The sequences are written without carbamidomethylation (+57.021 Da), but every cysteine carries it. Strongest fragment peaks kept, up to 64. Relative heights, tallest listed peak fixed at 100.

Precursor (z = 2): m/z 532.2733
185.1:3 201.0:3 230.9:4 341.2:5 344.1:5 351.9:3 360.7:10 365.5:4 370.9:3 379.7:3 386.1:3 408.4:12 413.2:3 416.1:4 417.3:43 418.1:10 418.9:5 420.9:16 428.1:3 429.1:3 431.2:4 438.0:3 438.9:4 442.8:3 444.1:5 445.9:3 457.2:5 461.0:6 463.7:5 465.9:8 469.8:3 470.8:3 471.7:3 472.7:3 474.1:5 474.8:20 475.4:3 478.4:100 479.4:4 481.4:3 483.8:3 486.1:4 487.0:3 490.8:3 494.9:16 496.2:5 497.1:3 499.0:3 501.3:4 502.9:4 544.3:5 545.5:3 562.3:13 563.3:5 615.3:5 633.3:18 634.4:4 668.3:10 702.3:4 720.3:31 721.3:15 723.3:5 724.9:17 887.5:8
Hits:
#1 DDLSATRKTG (prob. 99%)
Mods: none | Chemical formula: C42H74N14O18 | Monoisotopic mass: 1062.5306 Da | Precursor error: +1.4 ppm | From protein: Uncharacterized helicase C694.02 (SPAC694.02, Q9P7T8) | Position in protein: 446-455 | Observed mass: 1062.532 Da | Order not fixed by the main ion series: T6-K8
Assigned peaks: y(5) (562.3); y(6) (633.3); y(7) (720.3); y(7)^2 (360.7); y(8)^2 (417.3); y(9)^2 (474.8); b(2) (230.9); b(3) (344.1); b(4) (431.2); b(8) (887.5); b(9)^2 (494.9); y(5)-H2O (544.3); y(6)-H2O (615.3); y(7)-H2O (702.3); y(8)-H2O^2 (408.4); b(4)-H2O (413.2); y(5) M+1 (563.3); y(6) M+1 (634.4); y(7) M+1 (721.3)

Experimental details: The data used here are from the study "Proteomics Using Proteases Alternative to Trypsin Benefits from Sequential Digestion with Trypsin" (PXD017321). Biological source: Schizosaccharomyces pombe OY26. Measured on LTQ Orbitrap Elite (CID). Fragments were measured at unit resolution, so match them within 0.5 m/z.